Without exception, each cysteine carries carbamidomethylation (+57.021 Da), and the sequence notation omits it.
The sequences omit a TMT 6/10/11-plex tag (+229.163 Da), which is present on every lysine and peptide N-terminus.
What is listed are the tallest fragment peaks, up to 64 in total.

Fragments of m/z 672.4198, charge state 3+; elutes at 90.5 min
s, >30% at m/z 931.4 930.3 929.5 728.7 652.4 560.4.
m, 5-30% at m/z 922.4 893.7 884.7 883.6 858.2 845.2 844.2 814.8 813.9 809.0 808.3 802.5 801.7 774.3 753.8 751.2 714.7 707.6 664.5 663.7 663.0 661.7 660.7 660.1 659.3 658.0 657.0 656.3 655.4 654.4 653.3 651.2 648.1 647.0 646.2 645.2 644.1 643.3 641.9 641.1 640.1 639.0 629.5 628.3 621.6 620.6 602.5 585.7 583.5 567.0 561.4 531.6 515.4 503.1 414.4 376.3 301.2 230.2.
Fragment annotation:
m/z 301.2: b1
m/z 376.3: y1
m/z 414.4: b2
m/z 503.1: y5(2+)
m/z 515.4: b3
m/z 531.6: y6(2+)
m/z 560.4: y3
m/z 561.4: y3 iso1
m/z 567.0: y7(2+)
m/z 602.5: y8(2+) or b4
m/z 659.3: y9(2+)
m/z 707.6: y10(2+)
m/z 728.7: b11(2+)
m/z 751.2: y11(2+)
m/z 801.7: y12(2+)
m/z 858.2: y13(2+)
m/z 883.6: b7
Sequences that fit:
1. AITSPLAAGSKPSK, confident
Modified residues: only the fixed ones | Theoretical neutral mass: 2014.2395 Da | Precursor mass error: -1.0 ppm | Cleavages seen: 10 of 13 | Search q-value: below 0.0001 | Protein: HMG domain-containing protein 4 (HMGXB4, Q9UGU5) | Protein positions: 115-128 | Measured neutral mass: 2014.238 Da | Order not fixed by the main ion series: L6-A7, S10-K11, P12-S13

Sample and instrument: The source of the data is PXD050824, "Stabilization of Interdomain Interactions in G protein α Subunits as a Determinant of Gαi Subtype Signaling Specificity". The material is from Homo sapiens. The peptides result from digestion with trypsin. Spectra were acquired by CID fragmentation; the instrument was Orbitrap Fusion. The fragment scans are low resolution (about ±0.5 m/z).